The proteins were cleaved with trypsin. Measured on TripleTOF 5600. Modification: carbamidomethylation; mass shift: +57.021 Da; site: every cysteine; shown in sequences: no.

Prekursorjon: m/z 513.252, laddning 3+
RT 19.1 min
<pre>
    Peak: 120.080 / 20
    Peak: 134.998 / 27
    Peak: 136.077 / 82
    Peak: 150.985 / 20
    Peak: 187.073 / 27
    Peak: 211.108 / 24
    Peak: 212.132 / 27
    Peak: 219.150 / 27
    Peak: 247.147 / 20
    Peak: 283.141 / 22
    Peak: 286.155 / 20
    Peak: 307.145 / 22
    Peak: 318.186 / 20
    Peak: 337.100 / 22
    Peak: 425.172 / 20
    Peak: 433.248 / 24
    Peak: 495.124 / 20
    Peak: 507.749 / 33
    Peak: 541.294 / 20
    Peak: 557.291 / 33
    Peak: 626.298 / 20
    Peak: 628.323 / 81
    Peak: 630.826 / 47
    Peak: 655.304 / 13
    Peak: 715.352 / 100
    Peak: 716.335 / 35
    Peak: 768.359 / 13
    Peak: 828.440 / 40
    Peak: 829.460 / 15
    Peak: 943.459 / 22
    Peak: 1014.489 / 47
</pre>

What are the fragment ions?
541.29 y5 | 628.32 y6 +S | 715.35 y7 +S | 828.44 y8 +L | 943.46 y9 +D | 1014.49 y10 +A | 507.75 y10 2+ | 557.29 y11 2+ +V | 630.83 y12 2+ +F | 187.07 int AD | 219.15 int FV-CO | 247.15 int FV | 318.19 int FVA | 120.08 immonium F | 136.08 immonium Y

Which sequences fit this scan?
GGYFVADLSSGHTAR (very high)

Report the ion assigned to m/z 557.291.
The ion y11 2+ accounts for m/z 557.291: the last 11 residues (VADLSSGHTAR), charge 2+.

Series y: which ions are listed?
y5, y6, y7, y8, y9, y10, y11 and y12.